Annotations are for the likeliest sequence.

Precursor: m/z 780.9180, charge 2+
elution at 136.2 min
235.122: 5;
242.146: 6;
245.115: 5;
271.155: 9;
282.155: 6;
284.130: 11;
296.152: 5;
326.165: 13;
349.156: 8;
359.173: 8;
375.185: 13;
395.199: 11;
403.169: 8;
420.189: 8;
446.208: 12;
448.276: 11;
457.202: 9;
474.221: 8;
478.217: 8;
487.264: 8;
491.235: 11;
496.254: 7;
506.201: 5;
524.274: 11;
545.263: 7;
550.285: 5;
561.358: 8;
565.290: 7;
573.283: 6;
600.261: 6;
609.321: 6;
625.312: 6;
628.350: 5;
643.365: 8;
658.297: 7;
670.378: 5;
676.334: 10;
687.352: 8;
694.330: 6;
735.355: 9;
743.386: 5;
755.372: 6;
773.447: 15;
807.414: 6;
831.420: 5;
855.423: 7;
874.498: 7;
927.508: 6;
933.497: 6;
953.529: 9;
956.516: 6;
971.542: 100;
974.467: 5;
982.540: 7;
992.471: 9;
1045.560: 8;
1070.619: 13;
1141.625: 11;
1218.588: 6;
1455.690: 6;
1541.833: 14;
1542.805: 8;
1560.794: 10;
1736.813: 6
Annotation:
| m/z | ion |
|---|---|
| 448.276 | y4 |
| 561.358 | y5 +L |
| 773.447 | y7 +PD |
| 874.498 | y8 +T |
| 971.542 | y9 +P |
| 1070.619 | y10 +V |
| 1141.625 | y11 +A |
| 420.189 | b4 |
| 687.352 | b7 +AVP |
| 953.529 | y9-H2O |
| 403.169 | b4-NH3 |
| 524.274 | int PTPDL |
Ranked matches:
1) ANSFAVPTPDLSTLK | 99%
Mods: none; Molecular formula: C70H113N17O23; Mass error: +1.2 ppm; Matched intensity: 35%; Bonds covered: 7 of 14; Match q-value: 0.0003; Neutral mass: 1559.821 Da; Residues whose order the peaks leave open: A1-F4, P9-D10, S12-K15

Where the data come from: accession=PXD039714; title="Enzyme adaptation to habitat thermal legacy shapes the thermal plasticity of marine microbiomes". Sample conditions: organism: marine sediment microbial community; material: marine sediment proteome. The proteins underwent trypsin digestion. Analysis was carried out on TripleTOF 5600.